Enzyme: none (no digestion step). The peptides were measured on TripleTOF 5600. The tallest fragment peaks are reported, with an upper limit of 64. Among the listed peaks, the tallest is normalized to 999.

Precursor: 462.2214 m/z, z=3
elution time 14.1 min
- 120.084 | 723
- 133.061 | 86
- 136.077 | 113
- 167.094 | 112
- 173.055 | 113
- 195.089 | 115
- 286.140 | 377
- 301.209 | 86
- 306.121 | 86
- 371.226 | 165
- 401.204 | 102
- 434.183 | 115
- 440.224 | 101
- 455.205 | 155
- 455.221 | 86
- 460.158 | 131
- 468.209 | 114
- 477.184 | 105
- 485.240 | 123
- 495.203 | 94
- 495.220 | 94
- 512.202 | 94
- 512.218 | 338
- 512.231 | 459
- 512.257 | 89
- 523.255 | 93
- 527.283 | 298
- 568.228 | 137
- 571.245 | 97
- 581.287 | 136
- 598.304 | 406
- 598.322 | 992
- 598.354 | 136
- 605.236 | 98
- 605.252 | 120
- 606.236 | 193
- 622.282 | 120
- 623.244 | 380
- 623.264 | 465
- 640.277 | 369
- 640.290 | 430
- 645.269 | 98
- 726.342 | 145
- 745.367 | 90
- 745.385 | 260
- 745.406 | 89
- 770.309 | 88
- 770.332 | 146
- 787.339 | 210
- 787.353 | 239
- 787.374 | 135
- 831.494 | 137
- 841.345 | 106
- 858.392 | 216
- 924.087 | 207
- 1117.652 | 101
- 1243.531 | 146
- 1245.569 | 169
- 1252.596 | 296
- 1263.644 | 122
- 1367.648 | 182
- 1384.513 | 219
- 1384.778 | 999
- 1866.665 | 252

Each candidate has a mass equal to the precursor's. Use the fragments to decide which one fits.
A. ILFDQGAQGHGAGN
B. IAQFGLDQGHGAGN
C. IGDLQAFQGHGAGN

IGDLQAFQGHGAGN, option C.

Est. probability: 0.99
Annotation: b6 = 598.322 | b12^2 = 598.304 | y7-17 = 623.244 | b3 = 286.140 | y7 = 640.277 | y6 = 512.218 | b5 = 527.283 | b13 = 1252.596 | b7 = 745.385 | y8 = 787.353 | y9 = 858.392 | y5 = 455.205 | y8-17 = 770.332 | b6-17 = 581.287 | y2-17 = 173.055 | y9-17 = 841.345 | y6-17 = 495.203 | y1 = 133.061